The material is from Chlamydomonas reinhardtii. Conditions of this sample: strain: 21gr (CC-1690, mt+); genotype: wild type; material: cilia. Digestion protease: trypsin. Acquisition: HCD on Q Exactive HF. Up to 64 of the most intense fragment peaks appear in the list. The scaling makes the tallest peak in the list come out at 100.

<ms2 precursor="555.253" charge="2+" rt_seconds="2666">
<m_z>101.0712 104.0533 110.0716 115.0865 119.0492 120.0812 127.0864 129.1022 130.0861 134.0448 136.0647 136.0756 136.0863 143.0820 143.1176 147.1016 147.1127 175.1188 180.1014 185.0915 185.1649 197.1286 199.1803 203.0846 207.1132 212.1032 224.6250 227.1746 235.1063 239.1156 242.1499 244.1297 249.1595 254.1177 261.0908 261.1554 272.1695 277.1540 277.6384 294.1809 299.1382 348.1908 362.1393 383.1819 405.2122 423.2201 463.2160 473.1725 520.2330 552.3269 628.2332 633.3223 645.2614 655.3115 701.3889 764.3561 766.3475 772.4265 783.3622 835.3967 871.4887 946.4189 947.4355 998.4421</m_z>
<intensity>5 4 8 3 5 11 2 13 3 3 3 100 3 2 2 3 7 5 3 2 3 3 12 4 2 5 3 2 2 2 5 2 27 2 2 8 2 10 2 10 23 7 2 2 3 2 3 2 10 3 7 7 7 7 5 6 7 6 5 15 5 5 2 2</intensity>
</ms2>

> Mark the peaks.
101.0712 is imm. Q; 104.0533 is imm. M; 120.0812 is imm. F; 129.1022 is y(1)-H2O; 130.0861 is y(1)-NH3; 136.0756 is imm. Y; 147.1127 is y(1); 261.0908 is int(ME); 277.1540 is y(2)-NH3; 277.6384 is y(4)^2; 294.1809 is y(2); 299.1382 is a(2); 362.1393 is int(TME); 383.1819 is y(6)-H2O^2; 405.2122 is y(3)-H2O; 423.2201 is y(3); 655.3115 is y(5); 766.3475 is y(6)-NH3; 783.3622 is y(6); 946.4189 is y(7)

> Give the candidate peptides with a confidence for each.
YYQTMEFK
Confidence in the match: 99%
Competing matches: none close

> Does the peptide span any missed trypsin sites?
None.

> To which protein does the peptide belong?
Rieske domain-containing protein (CHLRE_04g219450v5, A0A2K3DU59), residues 138 to 145.

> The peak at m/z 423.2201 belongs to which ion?
Ion: y(3). m/z: 423.2201. Corresponds to the last 3 residues (EFK), charge 1+.